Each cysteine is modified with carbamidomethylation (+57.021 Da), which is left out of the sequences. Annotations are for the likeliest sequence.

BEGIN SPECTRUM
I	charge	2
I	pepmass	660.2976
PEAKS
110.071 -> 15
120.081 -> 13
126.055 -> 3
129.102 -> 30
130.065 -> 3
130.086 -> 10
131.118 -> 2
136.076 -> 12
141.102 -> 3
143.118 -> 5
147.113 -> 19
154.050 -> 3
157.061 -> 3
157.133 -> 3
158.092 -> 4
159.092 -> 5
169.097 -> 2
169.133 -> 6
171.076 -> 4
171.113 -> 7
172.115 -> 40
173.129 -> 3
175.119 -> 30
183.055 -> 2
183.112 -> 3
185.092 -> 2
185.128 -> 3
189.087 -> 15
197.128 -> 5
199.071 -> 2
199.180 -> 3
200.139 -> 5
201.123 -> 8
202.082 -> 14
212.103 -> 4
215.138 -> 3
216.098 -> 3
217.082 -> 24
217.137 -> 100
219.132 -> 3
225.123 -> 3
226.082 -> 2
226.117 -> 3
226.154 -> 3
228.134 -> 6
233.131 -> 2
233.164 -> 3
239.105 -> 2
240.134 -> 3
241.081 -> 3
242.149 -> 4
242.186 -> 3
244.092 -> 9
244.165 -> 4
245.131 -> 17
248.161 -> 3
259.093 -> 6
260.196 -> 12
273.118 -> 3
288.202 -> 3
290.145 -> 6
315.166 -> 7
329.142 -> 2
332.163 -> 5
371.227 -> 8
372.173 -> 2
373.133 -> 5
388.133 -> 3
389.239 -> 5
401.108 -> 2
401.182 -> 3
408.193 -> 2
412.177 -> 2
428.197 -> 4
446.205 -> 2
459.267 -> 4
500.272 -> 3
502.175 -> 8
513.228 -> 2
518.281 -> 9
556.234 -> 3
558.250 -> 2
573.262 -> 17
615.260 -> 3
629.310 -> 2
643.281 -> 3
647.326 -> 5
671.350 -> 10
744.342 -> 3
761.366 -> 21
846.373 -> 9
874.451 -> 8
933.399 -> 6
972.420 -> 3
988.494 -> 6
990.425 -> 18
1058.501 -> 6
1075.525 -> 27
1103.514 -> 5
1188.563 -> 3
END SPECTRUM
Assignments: 175.119: y1; 290.145: y2; 573.262: y5; 846.373: y7; 933.399: y8; 990.425: y9; 1103.514: y10; 217.082: b2; 158.092: y1-NH3; 273.118: y2-NH3; 556.234: y5-NH3; 972.420: y9-H2O; 199.071: b2-H2O; 189.087: a2; 159.092: Imm-W
ID: SELGSWSPGEDR
ID confidence: high
Modified residues: none
Molecular formula: C55H82N16O22
Theoretical neutral mass: 1318.5790 Da
Mass error: +1.3 ppm
Bonds covered: 7 of 11
Observed mass: 1318.581 Da
Order not shown by the fragments: S1-E2, W6-S7, P8-E10

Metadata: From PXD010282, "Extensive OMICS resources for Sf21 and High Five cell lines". Species listed for the study: Spodoptera frugiperda and Trichoplusia ni. Conditions of this sample: strain: Sf21; material: cells; extract: tryptic peptides, high pH reversed-phase prefractionated; method: MaxQuant Andromeda peak list, HCD FTMS. Protease for the digest: trypsin. The peak lists were processed by MaxQuant, which moves fragments of known charge to their 1+ m/z.